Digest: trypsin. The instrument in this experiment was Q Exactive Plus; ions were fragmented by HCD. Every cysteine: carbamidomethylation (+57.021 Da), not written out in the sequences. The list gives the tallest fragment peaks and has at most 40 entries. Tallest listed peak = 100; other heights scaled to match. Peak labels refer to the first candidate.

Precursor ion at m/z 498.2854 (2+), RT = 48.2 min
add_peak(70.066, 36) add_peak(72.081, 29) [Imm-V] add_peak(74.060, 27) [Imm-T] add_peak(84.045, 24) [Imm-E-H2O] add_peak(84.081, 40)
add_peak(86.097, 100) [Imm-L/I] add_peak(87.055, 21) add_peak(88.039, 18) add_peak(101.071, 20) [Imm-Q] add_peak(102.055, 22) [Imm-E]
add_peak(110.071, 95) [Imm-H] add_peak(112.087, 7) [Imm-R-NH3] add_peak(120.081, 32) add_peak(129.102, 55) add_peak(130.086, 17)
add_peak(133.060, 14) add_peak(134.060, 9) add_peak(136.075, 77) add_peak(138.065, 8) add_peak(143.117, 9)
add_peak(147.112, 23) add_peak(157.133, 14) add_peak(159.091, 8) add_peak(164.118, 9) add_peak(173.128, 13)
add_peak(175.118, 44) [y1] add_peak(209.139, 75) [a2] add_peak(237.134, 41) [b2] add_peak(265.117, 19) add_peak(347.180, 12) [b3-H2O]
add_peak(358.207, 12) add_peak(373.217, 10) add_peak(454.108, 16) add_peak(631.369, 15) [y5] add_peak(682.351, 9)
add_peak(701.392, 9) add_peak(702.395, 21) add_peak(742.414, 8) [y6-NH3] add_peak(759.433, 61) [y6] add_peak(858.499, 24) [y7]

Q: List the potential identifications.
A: HVQITIER, almost certain, 99%

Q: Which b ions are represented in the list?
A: b2.

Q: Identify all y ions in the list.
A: y1, y5, y6 and y7.

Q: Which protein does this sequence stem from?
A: von Willebrand factor A domain-containing protein 8 (Vwa8, Q8CC88), residues 1535 to 1542.

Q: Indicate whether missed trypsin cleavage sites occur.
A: No, none.